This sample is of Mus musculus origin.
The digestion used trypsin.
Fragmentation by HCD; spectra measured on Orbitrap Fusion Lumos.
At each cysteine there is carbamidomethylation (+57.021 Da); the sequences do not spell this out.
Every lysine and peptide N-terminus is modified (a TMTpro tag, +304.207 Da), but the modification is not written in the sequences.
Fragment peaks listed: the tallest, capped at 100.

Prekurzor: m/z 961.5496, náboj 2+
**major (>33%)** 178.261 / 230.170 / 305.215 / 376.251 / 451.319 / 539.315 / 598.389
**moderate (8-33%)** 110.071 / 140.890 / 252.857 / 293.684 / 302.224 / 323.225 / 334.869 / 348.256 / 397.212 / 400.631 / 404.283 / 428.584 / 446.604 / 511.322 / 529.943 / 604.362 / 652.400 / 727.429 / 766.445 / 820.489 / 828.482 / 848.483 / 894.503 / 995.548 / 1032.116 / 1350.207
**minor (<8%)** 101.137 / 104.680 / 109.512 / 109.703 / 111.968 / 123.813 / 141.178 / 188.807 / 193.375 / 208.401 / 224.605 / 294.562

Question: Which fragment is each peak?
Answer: b1 at 376.251; y1 at 451.319; b2 at 539.315; whole tag at 305.215; y2 at 598.389; y4 at 828.482; b4 at 766.445; b3 at 652.400; a1 at 348.256; b5 at 894.503; b6 at 995.548; a2 at 511.322; y3 at 727.429

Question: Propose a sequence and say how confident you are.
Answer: AYLNQTVTEFK
Conf.: 99%

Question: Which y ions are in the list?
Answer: y1, y2, y3 and y4.